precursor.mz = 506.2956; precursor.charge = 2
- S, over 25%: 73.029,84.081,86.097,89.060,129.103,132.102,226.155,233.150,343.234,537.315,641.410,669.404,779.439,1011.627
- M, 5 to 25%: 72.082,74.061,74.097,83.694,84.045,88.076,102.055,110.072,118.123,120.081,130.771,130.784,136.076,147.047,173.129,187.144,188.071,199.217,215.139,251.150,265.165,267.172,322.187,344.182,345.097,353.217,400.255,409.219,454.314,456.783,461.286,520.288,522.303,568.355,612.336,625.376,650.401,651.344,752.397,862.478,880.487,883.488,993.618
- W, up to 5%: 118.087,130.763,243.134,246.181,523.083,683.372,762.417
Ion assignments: 132.102 is y1 | 233.150 is y2 | 612.336 is y5 | 683.372 is y6 | 883.488 is y8 | 400.255 is b4 | 537.315 is b5 | 650.401 is b6 | 779.439 is b7 | 880.487 is b8 | 215.139 is y2-H2O | 344.182 is y3-H2O | 520.288 is b5-NH3 | 762.417 is b7-NH3 | 862.478 is b8-H2O | 322.187 is int. LAH | 409.219 is int. SLAH | 74.061 is imm T | 84.045 is imm E-H2O | 84.081 is imm K-NH3 | 86.097 is imm L/I | 102.055 is imm E | 110.072 is imm H
Possible peptides:
1. KSLAHLETL - 0.99
Mods: none | Formula: C45H78N12O14 | Mass error: +0.6 ppm | Matched intensity: 42% | Cleavages seen: 7 of 8 | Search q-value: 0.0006 | Source protein: NBAS subunit of NRZ tethering complex (NBAS, A2RRP1) | Protein positions: 1960-1968 | Protein's organism: Homo sapiens | Neutral mass: 1010.577 Da | Stretches of unproven order: S2-L3

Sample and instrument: Species sampled: Homo sapiens. Sample details: material: leukemic blasts; clinical group: acute myeloid leukemia; extract: MHC class I peptides. Was there a digestion step? No, the peptides were measured without protease treatment. The mass spectrometer was Q Exactive HF.